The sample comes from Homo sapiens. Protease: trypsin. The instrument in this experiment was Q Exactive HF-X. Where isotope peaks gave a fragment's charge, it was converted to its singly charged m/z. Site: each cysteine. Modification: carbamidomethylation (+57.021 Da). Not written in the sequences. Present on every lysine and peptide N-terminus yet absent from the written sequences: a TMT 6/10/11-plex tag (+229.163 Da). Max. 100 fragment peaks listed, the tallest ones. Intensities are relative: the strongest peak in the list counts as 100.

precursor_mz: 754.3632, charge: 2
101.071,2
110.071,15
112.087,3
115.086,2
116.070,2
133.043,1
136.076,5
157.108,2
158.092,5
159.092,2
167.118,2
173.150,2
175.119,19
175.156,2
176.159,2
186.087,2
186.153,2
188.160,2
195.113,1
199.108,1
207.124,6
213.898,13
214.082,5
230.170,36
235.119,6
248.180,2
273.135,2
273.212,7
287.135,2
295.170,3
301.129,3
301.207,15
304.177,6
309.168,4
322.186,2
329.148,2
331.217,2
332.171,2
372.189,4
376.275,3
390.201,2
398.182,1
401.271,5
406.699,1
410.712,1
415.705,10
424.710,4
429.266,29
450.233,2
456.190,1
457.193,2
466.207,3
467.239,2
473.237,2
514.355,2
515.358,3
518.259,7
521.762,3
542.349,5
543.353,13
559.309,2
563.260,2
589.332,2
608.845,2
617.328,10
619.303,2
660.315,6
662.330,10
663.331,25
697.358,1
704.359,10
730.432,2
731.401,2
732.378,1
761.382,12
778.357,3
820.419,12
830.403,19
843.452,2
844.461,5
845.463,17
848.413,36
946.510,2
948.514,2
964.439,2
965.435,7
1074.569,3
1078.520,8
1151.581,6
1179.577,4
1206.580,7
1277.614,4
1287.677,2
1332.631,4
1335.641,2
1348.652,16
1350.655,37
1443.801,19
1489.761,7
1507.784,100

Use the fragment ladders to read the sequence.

In neutral form, the 2+ precursor at m/z 754.3632 has a mass of 1506.712 Da.

y ladder, starting at 19.018 for water plus a proton, read from the C-terminus:
y2 329.148: +310.130 = tentatively F + Y, order unknown
y3 466.207: +137.059 = H
y4 563.260: +97.053 = P
y5 660.315: +97.055 = P
What remains between the final y ion and the whole peptide (MH+)? 847.40 = a gap (residues unknown)

With a proton (1.007) as the starting point, the b ladder from the N-terminus reads:
b1 390.201: +389.194 = C(+57.02) with the terminal +229.16
b2 518.259: +128.058 = Q
b3 617.328: +99.069 = V
b4 704.359: +87.031 = S
b5 761.382: +57.023 = G
b6 848.413: +87.031 = S
b(n) 1179.577: +331.164 = a gap (residues unknown)
How far from the last b ion to MH+ minus water? 310.13 = tentatively F + Y, order unknown

These singly charged ions give only part of the sequence: CQVSGSPPH[310.130 Da].

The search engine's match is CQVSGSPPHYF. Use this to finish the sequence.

YF accounts for the 310.130 gap (calc. 310.132).
Whole peptide: calculated 1506.713 Da, measured 1506.712.

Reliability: very high, 99%
Fragment matches: b6 (848.413); intact tag (230.170); b6-H2O (830.403); Imm-H (110.071); b5 (761.382); a6 (820.419); b3 (617.328); b4 (704.359); b2 (518.259); a9 (1151.581); y5 (660.315); Imm-Y (136.076); b9 (1179.577); y3 (466.207); Imm-Q (101.071); b1 (390.201); y4 (563.260); y2 (329.148); a3 (589.332); Imm-C(cam) (133.043)